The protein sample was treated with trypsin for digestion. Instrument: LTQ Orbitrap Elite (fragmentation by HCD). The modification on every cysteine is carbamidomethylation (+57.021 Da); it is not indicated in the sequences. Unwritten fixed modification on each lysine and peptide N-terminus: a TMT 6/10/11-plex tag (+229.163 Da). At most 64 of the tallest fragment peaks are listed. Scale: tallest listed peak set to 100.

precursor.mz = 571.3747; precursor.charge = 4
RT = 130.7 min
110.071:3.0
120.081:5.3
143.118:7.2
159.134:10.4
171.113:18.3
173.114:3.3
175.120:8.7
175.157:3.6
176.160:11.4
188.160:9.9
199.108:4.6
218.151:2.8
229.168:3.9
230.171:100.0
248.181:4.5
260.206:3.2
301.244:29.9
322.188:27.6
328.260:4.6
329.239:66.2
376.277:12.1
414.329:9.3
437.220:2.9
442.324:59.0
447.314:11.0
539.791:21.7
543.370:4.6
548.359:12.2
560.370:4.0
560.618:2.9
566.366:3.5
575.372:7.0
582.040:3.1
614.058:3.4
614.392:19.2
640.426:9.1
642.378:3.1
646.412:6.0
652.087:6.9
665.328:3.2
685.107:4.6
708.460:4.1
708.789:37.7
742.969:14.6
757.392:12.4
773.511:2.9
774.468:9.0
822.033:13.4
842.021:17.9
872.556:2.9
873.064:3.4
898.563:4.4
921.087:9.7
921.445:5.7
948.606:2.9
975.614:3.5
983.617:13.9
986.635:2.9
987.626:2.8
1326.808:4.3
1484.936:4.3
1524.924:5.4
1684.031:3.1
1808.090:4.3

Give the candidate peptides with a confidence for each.
VIPTPGKKGAAQAK [99%]

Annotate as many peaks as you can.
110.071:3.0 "unknown"
120.081:5.3 "unknown"
143.118:7.2 "unknown"
159.134:10.4 "unknown"
171.113:18.3 "PT-CO internal"
173.114:3.3 "unknown"
175.120:8.7 "unknown"
175.157:3.6 "unknown"
176.160:11.4 "unknown"
188.160:9.9 "unknown"
199.108:4.6 "PT internal"
218.151:2.8 "unknown"
229.168:3.9 "unknown"
230.171:100.0 "whole tag"
248.181:4.5 "unknown"
260.206:3.2 "unknown"
301.244:29.9 "a1"
322.188:27.6 "unknown"
328.260:4.6 "unknown"
329.239:66.2 "b1"
376.277:12.1 "y1"
414.329:9.3 "a2"
437.220:2.9 "unknown"
442.324:59.0 "b2"
447.314:11.0 "y2"
539.791:21.7 "unknown"
543.370:4.6 "unknown"
548.359:12.2 "y10+++"
560.370:4.0 "unknown"
560.618:2.9 "unknown"
566.366:3.5 "y7++"
575.372:7.0 "y3"
582.040:3.1 "y11+++"
614.058:3.4 "unknown"
614.392:19.2 "y12+++"
640.426:9.1 "b4"
642.378:3.1 "unknown"
646.412:6.0 "y4"
652.087:6.9 "y13+++"
665.328:3.2 "unknown"
685.107:4.6 "unknown"
708.460:4.1 "unknown"
708.789:37.7 "unknown"
742.969:14.6 "unknown"
757.392:12.4 "unknown"
773.511:2.9 "y9++"
774.468:9.0 "y6"
822.033:13.4 "y10++"
842.021:17.9 "unknown"
872.556:2.9 "y11++"
873.064:3.4 "y11++ isotope"
898.563:4.4 "unknown"
921.087:9.7 "y12++"
921.445:5.7 "unknown"
948.606:2.9 "unknown"
975.614:3.5 "unknown"
983.617:13.9 "unknown"
986.635:2.9 "unknown"
987.626:2.8 "unknown"
1326.808:4.3 "unknown"
1484.936:4.3 "unknown"
1524.924:5.4 "unknown"
1684.031:3.1 "unknown"
1808.090:4.3 "unknown"

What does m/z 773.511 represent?
The peak at m/z 773.511 comes from y9++, that is, the last 9 residues (GKKGAAQAK), charge 2+.

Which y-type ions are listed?
y1, y2, y3, y4, y6, y7, y9, y10, y11, y12 and y13.

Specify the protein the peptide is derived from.
Nucleolin (Ncl, P09405), residues 103 to 116.